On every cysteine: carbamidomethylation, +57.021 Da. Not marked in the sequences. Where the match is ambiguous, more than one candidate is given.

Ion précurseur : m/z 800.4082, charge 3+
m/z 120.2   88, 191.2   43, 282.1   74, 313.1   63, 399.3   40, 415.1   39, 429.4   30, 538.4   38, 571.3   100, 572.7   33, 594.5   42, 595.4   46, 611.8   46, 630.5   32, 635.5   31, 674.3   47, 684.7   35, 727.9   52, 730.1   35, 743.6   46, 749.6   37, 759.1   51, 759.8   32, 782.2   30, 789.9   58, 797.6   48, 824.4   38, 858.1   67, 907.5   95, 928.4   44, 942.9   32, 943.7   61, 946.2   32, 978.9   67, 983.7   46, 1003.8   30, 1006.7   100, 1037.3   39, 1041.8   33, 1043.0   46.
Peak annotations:
ion	m/z
y5	571.3
y7 +LL	797.6
y8 +M	928.4
y9 +L	1041.8
y15^2+	858.1
y16^2+ +V	907.5
y17^2+ +A	942.9
y18^2+ +A	978.9
y19^2+ +Q	1043.0
Likeliest peptide: EADQAAVDAMRAELMLLPIEGR
P(correct): 90%
Formula: C101H171N29O34S2
Theoretical neutral mass: 2398.1985 Da
Precursor mass error: +1.8 ppm
Bond coverage: 9 of 21
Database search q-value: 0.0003
Protein: Fructose-1,6-bisphosphatase (glpX, A0A1S1NZH6)
Taxon: Methylorubrum extorquens
Residues the ladder does not order: E1-D3, D8-E13, P18-R22

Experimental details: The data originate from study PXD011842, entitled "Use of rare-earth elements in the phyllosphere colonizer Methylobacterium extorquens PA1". Source species: Methylorubrum extorquens PA1. Experimental condition: strain: PA1; material: bacterial cells. Proteins were subjected to digestion with trypsin. Spectra from Orbitrap Fusion, fragmentation method HCD. Expect fragment mass errors of up to 0.5 m/z.